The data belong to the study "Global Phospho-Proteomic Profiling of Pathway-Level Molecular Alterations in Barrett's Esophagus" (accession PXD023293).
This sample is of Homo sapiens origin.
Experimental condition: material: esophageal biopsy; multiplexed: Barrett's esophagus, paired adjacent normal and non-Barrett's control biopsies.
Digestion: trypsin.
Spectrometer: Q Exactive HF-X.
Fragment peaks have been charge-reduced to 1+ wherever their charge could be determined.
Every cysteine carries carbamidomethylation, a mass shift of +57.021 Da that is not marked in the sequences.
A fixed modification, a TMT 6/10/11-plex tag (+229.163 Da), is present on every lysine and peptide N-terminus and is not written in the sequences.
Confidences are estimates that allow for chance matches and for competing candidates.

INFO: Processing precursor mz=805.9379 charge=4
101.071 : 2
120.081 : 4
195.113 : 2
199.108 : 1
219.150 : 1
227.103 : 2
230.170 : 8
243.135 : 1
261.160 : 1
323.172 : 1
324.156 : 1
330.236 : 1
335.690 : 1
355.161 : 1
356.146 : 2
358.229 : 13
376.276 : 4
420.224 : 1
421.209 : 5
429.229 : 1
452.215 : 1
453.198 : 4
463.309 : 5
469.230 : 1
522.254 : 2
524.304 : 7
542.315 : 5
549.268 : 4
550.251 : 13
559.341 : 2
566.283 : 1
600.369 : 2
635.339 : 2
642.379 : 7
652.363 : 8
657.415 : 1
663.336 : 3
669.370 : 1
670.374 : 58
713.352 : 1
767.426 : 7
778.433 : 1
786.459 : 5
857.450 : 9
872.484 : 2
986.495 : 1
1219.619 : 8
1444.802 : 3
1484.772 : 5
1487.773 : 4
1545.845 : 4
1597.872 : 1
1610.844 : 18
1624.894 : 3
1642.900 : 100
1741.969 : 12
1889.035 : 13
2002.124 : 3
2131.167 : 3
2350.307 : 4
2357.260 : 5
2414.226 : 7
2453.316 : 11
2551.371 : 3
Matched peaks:
y(1)+	376.276
y(2)+	463.309
y(3)+	600.369
y(5)+	857.450
y(5)++	429.229
y(6)+	986.495
y(8)+	1444.802
y(9)+	1545.845
y(10)+	1642.900
y(11)+	1741.969
y(12)+	1889.035
y(13)+	2002.124
y(14)+	2131.167
y(16)+	2357.260
y(18)+	2551.371
b(1)+	358.229
b(3)+	542.315
b(4)+	670.374
b(5)+	767.426
b(9)+	1219.619
y(5)-H2O++	420.224
y(10)-H2O+	1624.894
b(3)-H2O+	524.304
b(4)-H2O+	652.363
a(1)+	330.236
a(4)+	642.379
internal PP	195.113
internal PT	199.108
internal PQ(+0.98)	227.103
internal EI	243.135
internal IF	261.160
internal QPP	323.172
internal PPQ(+0.98)	324.156
internal PQ(+0.98)E	356.146
internal PPPQ(+0.98)	421.209
internal PPQ(+0.98)E	453.198
internal PQ(+0.98)EI	469.230
internal PPPQ(+0.98)E	550.251
internal PPQ(+0.98)EI	566.283
internal PTTK	657.415
internal PPPQ(+0.98)EI	663.336
internal PPQ(+0.98)EIF	713.352
internal PTTKE	786.459
Q immonium	101.071
F immonium	120.081
tag ion	230.170
Likeliest peptide: QPSQPPPQ(+0.98)EIFVPTTKEPCHSK
Confidence in the match: 95%
Mods: deamidation on Q8; Calculated monoisotopic mass: 3219.7207 Da; Share of listed intensity explained: 84%; Cleavages seen: 17 of 21; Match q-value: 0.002; Source protein: Small proline-rich protein 3 (SPRR3, Q9UBC9); Species: Homo sapiens; Precursor neutral mass: 3219.722 Da; Order not fixed by the main ion series: P2-S3, P7-Q8, T15-K16, P18-C19